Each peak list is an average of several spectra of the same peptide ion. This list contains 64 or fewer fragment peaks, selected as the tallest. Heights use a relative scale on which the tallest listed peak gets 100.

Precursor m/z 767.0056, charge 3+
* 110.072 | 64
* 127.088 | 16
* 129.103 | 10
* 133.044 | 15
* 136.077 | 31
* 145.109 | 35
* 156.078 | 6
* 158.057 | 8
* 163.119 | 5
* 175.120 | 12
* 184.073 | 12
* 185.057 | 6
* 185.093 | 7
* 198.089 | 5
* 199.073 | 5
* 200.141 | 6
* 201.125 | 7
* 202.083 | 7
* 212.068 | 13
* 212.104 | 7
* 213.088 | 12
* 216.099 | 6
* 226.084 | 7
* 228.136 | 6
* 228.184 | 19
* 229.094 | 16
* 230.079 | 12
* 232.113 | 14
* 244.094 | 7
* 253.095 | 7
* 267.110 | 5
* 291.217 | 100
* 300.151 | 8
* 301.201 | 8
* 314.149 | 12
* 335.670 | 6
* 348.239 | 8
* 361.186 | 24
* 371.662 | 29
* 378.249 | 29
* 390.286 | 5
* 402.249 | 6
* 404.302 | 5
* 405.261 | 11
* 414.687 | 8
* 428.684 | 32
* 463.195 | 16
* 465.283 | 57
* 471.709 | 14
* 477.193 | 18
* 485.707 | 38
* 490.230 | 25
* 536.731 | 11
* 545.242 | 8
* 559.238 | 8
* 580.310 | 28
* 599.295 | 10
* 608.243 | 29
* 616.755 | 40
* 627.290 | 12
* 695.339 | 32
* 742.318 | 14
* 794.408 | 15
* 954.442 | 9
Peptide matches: {"[+144.1021]-TDEHDNNFDLC[+57.0215]VDDSSK[+144.1021]": "confident, 99%"}
PTMs: an iTRAQ 4-plex tag on the N-terminus, carbamidomethylation on C11 and an iTRAQ 4-plex tag on K17
Elemental formula: C88[13C]6H143N25[15N]2O38S
Calculated mass: 2297.9950 Da
Bond coverage: 15 of 16
Order taken from the database: T1-D2
Labelled peaks: 291.217 [y1] | 378.249 [y2] | 465.283 [y3] | 580.310 [y4] | 695.339 [y5] | 794.408 [y6] | 954.442 [y7] | 361.186 [b2] | 490.230 [b3] | 627.290 [b4] | 314.149 [b4^2] | 742.318 [b5] | 371.662 [b5^2] | 428.684 [b6^2] | 485.707 [b7^2] | 559.238 [b8^2] | 616.755 [b9^2] | 477.193 [b7-NH3^2] | 608.243 [b9-NH3^2] | 599.295 [a4] | 202.083 [int(DN-CO)] | 229.094 [int(NN)] | 230.079 [int(DN)] | 253.095 [int(HD)] | 267.110 [int(EH)] | 110.072 [immonium H] | 133.044 [immonium C(cam)] | 145.109 [intact tag]

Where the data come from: Sample species: Plasmodium falciparum. MS/MS fragmentation: HCD.